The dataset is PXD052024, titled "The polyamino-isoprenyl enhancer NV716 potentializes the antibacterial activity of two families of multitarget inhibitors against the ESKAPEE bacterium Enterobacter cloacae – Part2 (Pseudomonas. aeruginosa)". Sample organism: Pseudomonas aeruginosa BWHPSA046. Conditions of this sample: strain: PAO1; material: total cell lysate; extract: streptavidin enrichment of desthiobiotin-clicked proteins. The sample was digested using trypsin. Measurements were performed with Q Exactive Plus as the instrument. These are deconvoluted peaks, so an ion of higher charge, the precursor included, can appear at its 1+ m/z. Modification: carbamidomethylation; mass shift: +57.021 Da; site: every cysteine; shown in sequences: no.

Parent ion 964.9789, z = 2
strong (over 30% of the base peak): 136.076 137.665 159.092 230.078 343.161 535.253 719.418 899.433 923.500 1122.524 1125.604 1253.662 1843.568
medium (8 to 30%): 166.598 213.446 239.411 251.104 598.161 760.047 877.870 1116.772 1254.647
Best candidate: NDIEGFGAILGGHLPAYAN
Posterior probability: 0.90
Other contenders: none in contention
Calculated monoisotopic mass: 1927.9428 Da | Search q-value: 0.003 | Order not shown by the fragments: N1-D2, E4-F6, G7-A8, G11-L14, P15-N19
Marked peaks: 230.08: b(2); 535.25: y(5); 343.16: b(3); 136.08: imm Y; 1253.66: y(13); 1125.60: y(11); 899.43: y(9)